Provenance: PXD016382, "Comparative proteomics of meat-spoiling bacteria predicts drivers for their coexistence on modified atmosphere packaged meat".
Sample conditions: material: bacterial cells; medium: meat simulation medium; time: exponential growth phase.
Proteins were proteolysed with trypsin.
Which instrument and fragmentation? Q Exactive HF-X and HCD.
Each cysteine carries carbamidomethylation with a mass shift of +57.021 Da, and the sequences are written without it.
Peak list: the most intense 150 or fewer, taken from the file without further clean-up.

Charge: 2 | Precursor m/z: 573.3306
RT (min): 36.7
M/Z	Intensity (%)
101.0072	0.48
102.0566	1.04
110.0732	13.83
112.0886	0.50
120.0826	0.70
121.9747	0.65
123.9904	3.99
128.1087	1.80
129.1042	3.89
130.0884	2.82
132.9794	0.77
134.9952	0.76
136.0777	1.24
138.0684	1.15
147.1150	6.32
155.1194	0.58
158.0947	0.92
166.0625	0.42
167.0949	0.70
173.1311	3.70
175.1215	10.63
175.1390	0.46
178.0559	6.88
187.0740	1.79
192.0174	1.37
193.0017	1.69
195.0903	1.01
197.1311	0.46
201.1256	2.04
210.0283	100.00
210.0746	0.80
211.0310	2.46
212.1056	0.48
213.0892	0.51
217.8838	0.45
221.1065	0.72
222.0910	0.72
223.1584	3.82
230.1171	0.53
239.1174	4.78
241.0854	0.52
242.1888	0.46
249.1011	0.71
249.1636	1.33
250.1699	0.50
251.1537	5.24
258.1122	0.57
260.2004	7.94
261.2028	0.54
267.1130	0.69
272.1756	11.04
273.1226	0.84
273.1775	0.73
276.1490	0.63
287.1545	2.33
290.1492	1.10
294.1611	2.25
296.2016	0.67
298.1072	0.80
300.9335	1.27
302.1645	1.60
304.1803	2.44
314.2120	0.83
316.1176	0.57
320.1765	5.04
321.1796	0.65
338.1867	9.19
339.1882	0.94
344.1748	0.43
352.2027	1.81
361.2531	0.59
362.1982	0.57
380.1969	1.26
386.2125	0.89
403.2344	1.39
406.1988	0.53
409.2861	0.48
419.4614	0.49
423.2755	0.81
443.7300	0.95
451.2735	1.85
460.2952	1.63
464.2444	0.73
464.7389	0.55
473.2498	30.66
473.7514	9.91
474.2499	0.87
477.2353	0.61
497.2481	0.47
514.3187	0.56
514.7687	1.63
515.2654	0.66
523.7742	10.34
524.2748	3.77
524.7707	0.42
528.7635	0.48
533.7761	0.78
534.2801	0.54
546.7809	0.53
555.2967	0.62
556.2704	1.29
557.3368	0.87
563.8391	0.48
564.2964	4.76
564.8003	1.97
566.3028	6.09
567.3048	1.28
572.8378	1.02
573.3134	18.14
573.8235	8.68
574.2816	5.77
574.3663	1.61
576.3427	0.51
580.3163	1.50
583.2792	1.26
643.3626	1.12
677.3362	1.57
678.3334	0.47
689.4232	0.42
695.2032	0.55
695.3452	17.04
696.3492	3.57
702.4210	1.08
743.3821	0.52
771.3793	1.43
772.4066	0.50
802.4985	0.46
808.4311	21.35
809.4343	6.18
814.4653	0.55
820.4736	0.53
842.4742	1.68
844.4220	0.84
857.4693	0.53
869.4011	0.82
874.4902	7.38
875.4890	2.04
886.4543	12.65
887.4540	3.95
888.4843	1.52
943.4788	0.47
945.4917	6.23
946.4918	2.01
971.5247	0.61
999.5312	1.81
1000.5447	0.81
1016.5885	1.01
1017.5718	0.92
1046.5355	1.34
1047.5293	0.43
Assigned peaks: 102.0566 = imm(E), 112.0886 = imm(R-17), 120.0826 = imm(F), 129.1042 = y1-18, 130.0884 = y1-17, 147.1150 = y1, 242.1888 = y2-18, 260.2004 = y2, 261.2028 = y2 M+1, 287.1545 = b2-17, 304.1803 = b2, 386.2125 = b6^2, 443.7300 = b7^2, 514.3187 = b4, 643.3626 = b5, 842.4742 = y7, 886.4543 = b7, 887.4540 = b7 M+1, 999.5312 = b8
Assignment: FRPLEQDIK, 90%
Monoisotopic mass: 1144.6241 Da | Precursor mass error: +19.7 ppm | Matched intensity: 11% | Taxon: Brochothrix thermosphacta | Measured neutral mass: 1144.647 Da | Residues the ladder does not order: F1-R2, P3-L4